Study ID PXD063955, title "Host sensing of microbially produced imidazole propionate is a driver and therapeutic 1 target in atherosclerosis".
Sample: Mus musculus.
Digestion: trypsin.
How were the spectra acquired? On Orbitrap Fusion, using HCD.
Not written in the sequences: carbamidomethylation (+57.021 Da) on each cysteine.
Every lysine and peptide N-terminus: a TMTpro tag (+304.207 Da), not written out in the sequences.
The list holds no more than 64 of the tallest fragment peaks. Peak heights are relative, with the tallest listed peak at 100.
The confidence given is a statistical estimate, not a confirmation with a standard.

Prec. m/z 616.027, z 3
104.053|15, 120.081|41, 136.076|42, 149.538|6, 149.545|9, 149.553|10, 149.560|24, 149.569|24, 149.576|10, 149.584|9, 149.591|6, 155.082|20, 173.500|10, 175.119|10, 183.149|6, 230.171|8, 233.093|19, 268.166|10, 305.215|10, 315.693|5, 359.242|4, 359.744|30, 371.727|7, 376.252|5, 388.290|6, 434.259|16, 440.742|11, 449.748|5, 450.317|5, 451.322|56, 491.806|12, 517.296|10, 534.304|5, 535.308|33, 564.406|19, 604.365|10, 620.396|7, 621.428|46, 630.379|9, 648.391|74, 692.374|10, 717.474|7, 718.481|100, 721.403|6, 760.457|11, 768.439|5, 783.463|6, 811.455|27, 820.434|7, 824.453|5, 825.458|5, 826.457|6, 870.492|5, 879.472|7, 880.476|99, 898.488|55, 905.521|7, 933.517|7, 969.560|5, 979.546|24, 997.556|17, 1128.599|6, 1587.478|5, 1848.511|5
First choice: ETLYSVMPGLK
Confidence in the match: 0.99
Modified residues: only the fixed ones
Formula: C72[13C]14H142N14[15N]4O23S
Monoisotopic mass: 1845.0567 Da
Bond coverage: 10 of 10
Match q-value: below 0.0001
Source protein: Inter-alpha-trypsin inhibitor heavy chain H4 (ITIH4, Q3T052)
Location: 802-812
Protein's organism: Bos taurus
Precursor neutral mass: 1845.059 Da
Peak assignments:
104.053|15 "immonium M", 120.081|41 "?", 136.076|42 "immonium Y", 149.538|6 "?", 149.545|9 "?", 149.553|10 "?", 149.560|24 "?", 149.569|24 "?", 149.576|10 "?", 149.584|9 "?", 149.591|6 "?", 155.082|20 "internal-PG", 173.500|10 "?", 175.119|10 "?", 183.149|6 "?", 230.171|8 "?", 233.093|19 "?", 268.166|10 "internal-PGL", 305.215|10 "tag ion", 315.693|5 "?", 359.242|4 "?", 359.744|30 "y4^2", 371.727|7 "?", 376.252|5 "?", 388.290|6 "?", 434.259|16 "b1", 440.742|11 "?", 449.748|5 "?", 450.317|5 "?", 451.322|56 "y1", 491.806|12 "?", 517.296|10 "b2-18", 534.304|5 "?", 535.308|33 "b2", 564.406|19 "y2", 604.365|10 "?", 620.396|7 "a3", 621.428|46 "y3", 630.379|9 "b3-18", 648.391|74 "b3", 692.374|10 "?", 717.474|7 "?", 718.481|100 "y4", 721.403|6 "?", 760.457|11 "?", 768.439|5 "?", 783.463|6 "a4", 811.455|27 "b4", 820.434|7 "?", 824.453|5 "?", 825.458|5 "?", 826.457|6 "?", 870.492|5 "a5", 879.472|7 "?", 880.476|99 "b5-18", 898.488|55 "b5", 905.521|7 "?", 933.517|7 "?", 969.560|5 "a6", 979.546|24 "b6-18", 997.556|17 "b6", 1128.599|6 "b7", 1587.478|5 "?", 1848.511|5 "?"